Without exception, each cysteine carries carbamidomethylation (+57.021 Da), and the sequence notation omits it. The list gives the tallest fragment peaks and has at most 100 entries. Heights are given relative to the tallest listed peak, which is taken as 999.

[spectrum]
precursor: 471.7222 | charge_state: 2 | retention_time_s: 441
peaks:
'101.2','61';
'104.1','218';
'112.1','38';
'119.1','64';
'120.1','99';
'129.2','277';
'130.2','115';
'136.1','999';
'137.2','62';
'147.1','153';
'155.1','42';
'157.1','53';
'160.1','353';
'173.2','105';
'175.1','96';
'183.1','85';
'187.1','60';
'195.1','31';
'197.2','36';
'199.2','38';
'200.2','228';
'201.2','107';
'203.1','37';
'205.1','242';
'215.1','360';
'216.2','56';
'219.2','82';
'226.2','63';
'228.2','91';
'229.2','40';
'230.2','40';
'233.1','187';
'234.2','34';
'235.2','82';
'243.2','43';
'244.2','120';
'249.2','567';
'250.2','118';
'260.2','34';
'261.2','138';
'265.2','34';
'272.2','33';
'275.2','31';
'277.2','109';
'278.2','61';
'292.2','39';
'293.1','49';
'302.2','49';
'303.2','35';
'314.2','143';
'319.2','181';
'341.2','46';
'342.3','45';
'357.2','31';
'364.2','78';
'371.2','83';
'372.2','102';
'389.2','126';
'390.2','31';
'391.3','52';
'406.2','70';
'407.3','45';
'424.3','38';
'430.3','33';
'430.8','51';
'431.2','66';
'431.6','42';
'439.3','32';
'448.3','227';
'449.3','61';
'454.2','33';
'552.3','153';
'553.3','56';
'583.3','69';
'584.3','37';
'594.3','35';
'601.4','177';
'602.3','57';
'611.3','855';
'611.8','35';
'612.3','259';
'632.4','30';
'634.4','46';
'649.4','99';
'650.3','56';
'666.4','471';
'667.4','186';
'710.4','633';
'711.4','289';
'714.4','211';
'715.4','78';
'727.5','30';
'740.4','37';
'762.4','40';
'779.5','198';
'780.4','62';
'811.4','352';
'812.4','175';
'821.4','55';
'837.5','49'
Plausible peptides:
* MTVYESGR: 99%
Monoisotopic mass: 941.4277 Da | Precursor mass error: +2.3 ppm | Matched intensity: 38% | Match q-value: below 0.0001 | Organism: Nitrosopumilus maritimus
Ions assigned: 136.1 is immonium Y | 157.1 is y1-H2O | 175.1 is y1 | 205.1 is a2 | 215.1 is b2-H2O | 233.1 is b2 | 302.2 is y3-NH3 | 314.2 is b3-H2O | 319.2 is y3 | 430.3 is y4-H2O | 431.2 is y4-NH3 | 448.3 is y4 | 449.3 is y4+i | 594.3 is y5-NH3 | 611.3 is y5 | 710.4 is y6 | 811.4 is y7 | 812.4 is y7+i

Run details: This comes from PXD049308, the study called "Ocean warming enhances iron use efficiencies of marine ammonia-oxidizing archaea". In terms of species, the sample is from Nitrosopumilus maritimus SCM1. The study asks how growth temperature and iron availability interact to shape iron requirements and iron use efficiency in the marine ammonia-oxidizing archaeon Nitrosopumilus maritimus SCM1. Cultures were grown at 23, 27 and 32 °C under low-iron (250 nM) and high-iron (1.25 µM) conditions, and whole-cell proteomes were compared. The sample: strain: SCM1; material: whole cells; medium: trace metal clean medium with 1 mM ammonia. Protein cleavage by trypsin. Data acquired on Orbitrap Fusion. Fragments were measured at unit resolution, so match them within 0.5 m/z.